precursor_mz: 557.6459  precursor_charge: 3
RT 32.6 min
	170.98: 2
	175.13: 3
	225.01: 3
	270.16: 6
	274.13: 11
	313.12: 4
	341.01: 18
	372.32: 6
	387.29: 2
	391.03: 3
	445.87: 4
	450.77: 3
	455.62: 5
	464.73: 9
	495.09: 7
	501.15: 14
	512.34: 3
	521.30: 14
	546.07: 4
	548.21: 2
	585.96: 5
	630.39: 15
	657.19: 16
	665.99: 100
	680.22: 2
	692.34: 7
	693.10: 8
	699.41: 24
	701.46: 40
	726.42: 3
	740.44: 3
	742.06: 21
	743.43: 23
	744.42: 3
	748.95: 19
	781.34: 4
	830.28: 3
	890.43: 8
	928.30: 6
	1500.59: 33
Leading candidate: GLVAPQNTFLENIVR
Est. probability: 0.99
Molecular formula: C75H123N21O22
Neutral mass: 1669.916 Da
Residues whose order the peaks leave open: G1-L2, P5-N7
What each peak is: 170.98 b2; 175.13 y1; 270.16 b3; 274.13 y2; 313.12 a4; 341.01 b4 or b7^2; 372.32 y6^2; 387.29 y3; 391.03 b8^2; 445.87 y7^2; 455.62 b9-H2O^2; 464.73 b9^2; 501.15 y4; 512.34 b10-H2O^2; 521.30 b10^2; 548.21 b6-H2O; 585.96 b11^2; 630.39 y5; 657.19 y11-H2O^2 or y11-NH3^2; 665.99 y11^2; 680.22 b7; 692.34 y12-H2O^2; 699.41 b13^2; 701.46 y12^2; 726.42 y6-NH3; 742.06 y13-H2O^2; 743.43 y6; 744.42 y6 iso1; 748.95 b14^2; 781.34 b8; 890.43 y7; 928.30 b9; 1500.59 y13

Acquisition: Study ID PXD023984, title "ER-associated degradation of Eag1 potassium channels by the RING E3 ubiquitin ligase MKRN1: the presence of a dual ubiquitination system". The sample comes from Homo sapiens. The sample: strain: HEK293T; material: cells; genotype: Eag1 (KCNH1) overexpression; treatment: MG132; dose: 10 µM; time: 6 h; extract: anti-Eag1 immunoprecipitate, SDS-PAGE gel band, in-gel trypsin digest; method: nanoLC-MS/MS, C18, positive mode, data-dependent CID, Orbitrap. The digestion used trypsin. Expect fragment mass errors of up to 0.5 m/z.